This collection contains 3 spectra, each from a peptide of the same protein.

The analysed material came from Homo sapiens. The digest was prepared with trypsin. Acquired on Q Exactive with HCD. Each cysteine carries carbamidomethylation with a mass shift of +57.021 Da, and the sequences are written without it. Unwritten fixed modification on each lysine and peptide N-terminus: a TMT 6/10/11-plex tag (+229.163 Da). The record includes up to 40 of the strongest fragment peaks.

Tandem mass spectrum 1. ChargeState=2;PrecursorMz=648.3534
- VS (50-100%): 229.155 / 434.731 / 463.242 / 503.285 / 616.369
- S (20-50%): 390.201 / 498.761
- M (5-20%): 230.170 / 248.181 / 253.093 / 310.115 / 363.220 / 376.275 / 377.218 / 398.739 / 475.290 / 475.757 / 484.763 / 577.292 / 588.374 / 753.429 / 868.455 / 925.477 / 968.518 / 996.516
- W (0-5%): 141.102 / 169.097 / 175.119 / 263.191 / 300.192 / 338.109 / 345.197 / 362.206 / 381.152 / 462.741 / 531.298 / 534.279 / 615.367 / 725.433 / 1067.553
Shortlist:
* CLIHDGAAPI | high, 99%
Peak annotations: internal-AP-28 = 141.102; internal-AP = 169.097; y2 = 229.155; intact tag = 230.170; internal-HD = 253.093; y3 = 300.192; internal-HDG = 310.115; a1 = 362.206; internal-HDGA = 381.152; b1 = 390.201; b5^2 = 434.731; b6^2 = 463.242; a2 = 475.290; b7^2 = 498.761; b2 = 503.285; b8^2 = 534.279; a3 = 588.374; b3 = 616.369; a4 = 725.433; b4 = 753.429; b5 = 868.455; b6 = 925.477; a7 = 968.518; b7 = 996.516; b8 = 1067.553

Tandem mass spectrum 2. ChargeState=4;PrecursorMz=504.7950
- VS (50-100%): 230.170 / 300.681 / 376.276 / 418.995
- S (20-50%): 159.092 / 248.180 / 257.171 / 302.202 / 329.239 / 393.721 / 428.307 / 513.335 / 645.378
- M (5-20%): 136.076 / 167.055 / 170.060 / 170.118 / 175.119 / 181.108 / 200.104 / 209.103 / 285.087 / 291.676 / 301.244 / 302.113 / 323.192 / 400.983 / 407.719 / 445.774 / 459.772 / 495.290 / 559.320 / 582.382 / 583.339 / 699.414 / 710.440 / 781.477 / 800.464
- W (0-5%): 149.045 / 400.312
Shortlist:
* VVPGQAHAQVTWHK | high, 99%
Peak annotations: imm(W) = 159.092; internal-AH-28 = 181.108; internal-QA = 200.104; internal-AH = 209.103; intact tag = 230.170; y2^2 = 257.171; a1 = 301.244; b1 = 329.239; y1 = 376.276; a2 = 400.312; b2 = 428.307; b7^2 = 459.772; b8^2 = 495.290; y2 = 513.335; b9^2 = 559.320; b4 = 582.382; y3 = 699.414; b5 = 710.440; b6 = 781.477; y4 = 800.464

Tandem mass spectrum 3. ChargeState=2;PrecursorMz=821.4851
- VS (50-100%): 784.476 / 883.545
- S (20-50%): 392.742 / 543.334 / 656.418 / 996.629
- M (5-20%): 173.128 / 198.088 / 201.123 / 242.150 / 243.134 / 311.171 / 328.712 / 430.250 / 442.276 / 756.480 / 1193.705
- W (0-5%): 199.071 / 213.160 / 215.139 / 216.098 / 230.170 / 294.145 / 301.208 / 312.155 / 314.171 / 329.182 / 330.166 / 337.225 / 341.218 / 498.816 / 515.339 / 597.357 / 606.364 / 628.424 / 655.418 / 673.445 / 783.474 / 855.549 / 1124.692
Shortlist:
* AELLQVLQSLEAV | high, 99%
Peak annotations: internal-SL-28 = 173.128; internal-QS-18 = 198.088; internal-SL = 201.123; internal-VL = 213.160; internal-EL-28 = 215.139; internal-QS = 216.098; intact tag = 230.170; internal-LQ = 242.150; internal-EL = 243.134; b1 = 301.208; internal-LQS-18 = 311.171; internal-SLE-18 = 312.155; internal-LEA = 314.171; internal-LQS = 329.182; internal-SLE = 330.166; internal-LQV = 341.218; b2 = 430.250; a3 = 515.339; b3 = 543.334; a4 = 628.424; b4 = 656.418; a5 = 756.480; b5 = 784.476; a6 = 855.549; b6 = 883.545; b7 = 996.629; b8 = 1124.692; b9-18 = 1193.705

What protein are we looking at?
Basement membrane-specific heparan sulfate proteoglycan core protein (HSPG2, P98160).